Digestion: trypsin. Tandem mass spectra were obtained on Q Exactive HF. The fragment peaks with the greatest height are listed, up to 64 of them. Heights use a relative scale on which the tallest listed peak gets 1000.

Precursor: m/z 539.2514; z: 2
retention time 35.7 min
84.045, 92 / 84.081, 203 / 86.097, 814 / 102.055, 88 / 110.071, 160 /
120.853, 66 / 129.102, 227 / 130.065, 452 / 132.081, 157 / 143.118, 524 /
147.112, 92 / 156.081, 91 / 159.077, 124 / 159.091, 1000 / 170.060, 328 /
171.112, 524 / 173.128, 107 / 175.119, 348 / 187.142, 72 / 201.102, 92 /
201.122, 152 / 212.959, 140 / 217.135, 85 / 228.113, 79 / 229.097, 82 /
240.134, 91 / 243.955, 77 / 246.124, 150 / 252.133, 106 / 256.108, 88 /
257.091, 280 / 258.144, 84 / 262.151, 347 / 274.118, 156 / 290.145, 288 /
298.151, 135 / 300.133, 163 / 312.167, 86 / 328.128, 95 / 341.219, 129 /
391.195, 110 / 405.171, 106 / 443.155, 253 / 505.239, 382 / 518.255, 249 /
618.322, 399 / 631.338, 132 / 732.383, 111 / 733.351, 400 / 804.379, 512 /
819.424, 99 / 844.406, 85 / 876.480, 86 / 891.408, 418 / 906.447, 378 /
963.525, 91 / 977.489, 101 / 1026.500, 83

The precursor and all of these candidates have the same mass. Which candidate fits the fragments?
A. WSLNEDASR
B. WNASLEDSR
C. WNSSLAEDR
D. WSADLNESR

D, sequence WSADLNESR. Matched b and y ions stand at 5 for A, 3 for B, 3 for C and 9 for D.

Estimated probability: 99%
Fragment matches: 159.091 imm W | 86.097 imm L/I | 804.379 y7 | 891.408 y8 | 733.351 y6 | 618.322 y5 | 505.239 y4 | 175.119 y1 | 262.151 y2 | 274.118 b2 | 246.124 a2 | 159.077 internal SA | 391.195 y3 | 84.045 imm E-H2O | 256.108 b2-H2O | 102.055 imm E